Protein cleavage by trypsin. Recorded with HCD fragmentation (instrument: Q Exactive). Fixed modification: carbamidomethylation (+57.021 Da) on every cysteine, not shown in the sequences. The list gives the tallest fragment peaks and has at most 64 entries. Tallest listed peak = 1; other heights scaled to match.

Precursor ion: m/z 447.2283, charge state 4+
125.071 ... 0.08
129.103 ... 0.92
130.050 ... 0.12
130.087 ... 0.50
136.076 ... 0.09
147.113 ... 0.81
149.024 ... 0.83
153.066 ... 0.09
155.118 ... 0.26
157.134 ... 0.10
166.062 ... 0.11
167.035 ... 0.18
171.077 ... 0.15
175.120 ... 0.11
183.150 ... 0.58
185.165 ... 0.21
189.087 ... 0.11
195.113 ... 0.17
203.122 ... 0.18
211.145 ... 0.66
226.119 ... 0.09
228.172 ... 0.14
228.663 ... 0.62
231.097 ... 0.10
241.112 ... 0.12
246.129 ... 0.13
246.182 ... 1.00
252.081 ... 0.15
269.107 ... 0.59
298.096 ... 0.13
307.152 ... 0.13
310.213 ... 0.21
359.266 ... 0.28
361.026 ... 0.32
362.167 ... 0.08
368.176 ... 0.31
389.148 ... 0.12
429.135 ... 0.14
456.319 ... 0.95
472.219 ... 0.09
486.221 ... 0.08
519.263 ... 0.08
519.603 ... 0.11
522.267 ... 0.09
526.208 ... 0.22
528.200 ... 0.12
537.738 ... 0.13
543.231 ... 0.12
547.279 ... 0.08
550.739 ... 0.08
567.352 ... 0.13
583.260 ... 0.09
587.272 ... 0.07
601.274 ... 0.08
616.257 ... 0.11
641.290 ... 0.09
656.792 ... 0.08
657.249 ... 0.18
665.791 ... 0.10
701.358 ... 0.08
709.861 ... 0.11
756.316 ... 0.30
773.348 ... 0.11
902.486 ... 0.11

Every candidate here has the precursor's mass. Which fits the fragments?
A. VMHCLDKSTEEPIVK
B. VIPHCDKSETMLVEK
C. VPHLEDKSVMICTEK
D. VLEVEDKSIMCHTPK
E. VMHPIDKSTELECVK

A, sequence VMHCLDKSTEEPIVK. Matching the b and y ions to the spectrum gives 15 for A, 2 for B, 1 for C, 2 for D and 6 for E.

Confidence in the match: 99%
Fragment ions:
* 246.182 = y2
* 456.319 = y4
* 129.103 = y1-H2O
* 147.113 = y1
* 211.145 = int PI
* 228.663 = y4++
* 269.107 = int MH
* 183.150 = int PI-CO
* 130.087 = y1-NH3
* 368.176 = b3
* 756.316 = b6
* 359.266 = y3
* 526.208 = int HCLD
* 310.213 = int PIV
* 203.122 = a2
* 171.077 = int ST-H2O
* 228.172 = y2-H2O
* 429.135 = int MHC
* 298.096 = int HC
* 567.352 = y5-H2O
* 389.148 = int CLD
* 528.200 = b4
* 241.112 = int MH-CO
* 709.861 = y12++
* 189.087 = int ST
* 902.486 = y8
* 231.097 = int TE
* 665.791 = b11++
* 641.290 = b5
* 701.358 = y12-NH3++
* 486.221 = b8++
* 601.274 = b10++
* 656.792 = b11-H2O++
* 519.263 = y13+++